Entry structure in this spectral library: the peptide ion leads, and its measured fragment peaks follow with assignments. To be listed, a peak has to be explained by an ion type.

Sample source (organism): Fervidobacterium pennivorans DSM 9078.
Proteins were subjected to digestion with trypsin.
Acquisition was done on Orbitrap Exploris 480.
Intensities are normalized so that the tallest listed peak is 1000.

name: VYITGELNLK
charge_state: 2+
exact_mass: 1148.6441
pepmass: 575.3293
msms:
  129.102: 241  # y1-H2O
  130.086: 73  # y1-NH3
  136.076: 1000  # imm(Y)
  147.113: 94  # y1
  159.077: 48  # internal TG
  187.144: 82  # internal IT-CO
  215.139: 70  # internal IT
  228.134: 78  # internal LN
  235.144: 944  # a2
  260.197: 50  # y2
  263.139: 566  # b2
  288.117: 73  # internal TGE
  357.213: 62  # y3-NH3
  374.239: 190  # y3
  401.204: 79  # internal ITGE
  487.326: 91  # y4
  673.387: 260  # y6
  774.435: 598  # y7
  887.519: 465  # y8
  1050.587: 86  # y9
Match probability: 99%